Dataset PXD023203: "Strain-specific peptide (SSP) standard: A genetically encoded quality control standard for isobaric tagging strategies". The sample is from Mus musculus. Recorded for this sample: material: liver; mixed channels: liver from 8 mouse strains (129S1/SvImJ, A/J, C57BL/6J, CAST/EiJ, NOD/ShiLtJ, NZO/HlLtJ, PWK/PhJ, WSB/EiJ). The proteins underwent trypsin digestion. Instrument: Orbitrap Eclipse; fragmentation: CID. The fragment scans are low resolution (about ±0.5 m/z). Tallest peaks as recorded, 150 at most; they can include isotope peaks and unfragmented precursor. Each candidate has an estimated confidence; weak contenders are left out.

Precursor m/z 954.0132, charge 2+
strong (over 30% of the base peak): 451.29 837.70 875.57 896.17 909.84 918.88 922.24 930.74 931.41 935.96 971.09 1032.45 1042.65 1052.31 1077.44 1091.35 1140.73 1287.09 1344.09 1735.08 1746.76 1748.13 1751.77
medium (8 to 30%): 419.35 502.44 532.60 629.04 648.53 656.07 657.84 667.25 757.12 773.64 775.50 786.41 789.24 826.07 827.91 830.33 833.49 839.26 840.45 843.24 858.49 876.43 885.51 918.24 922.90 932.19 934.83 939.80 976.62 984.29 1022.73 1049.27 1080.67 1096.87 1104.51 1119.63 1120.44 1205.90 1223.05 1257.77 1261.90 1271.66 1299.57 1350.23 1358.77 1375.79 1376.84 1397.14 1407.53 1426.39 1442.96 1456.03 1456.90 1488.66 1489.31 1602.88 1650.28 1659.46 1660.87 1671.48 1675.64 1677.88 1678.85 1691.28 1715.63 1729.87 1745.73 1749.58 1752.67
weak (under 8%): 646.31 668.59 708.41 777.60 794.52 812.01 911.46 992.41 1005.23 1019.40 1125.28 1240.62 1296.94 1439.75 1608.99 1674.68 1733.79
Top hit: (tmtpro)-NINNDTTYCIK(tmtpro)
Confidence: 99%
Competing matches: nothing close
Chemical formula: C70[13C]14H137N17[15N]4O26S | Calculated monoisotopic mass: 1906.0115 Da | Error: +0.2 ppm | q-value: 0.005 | Protein match: Endoribonuclease LACTB2 (Lactb2, Q99KR3) | Position in protein: 92-102 | Residues whose order the peaks leave open: N4-D5, C9-I10
Assigned peaks: 419.35: b1, 451.29: y1, 646.31: b3, 667.25: y3, 830.33: y4, 875.57: b5, 876.43: b5 iso1, 931.41: y5, 976.62: b6, 1032.45: y6, 1077.44: b7, 1240.62: b8, 1375.79: y9, 1376.84: y9 iso1, 1439.75: b10-17, 1488.66: y10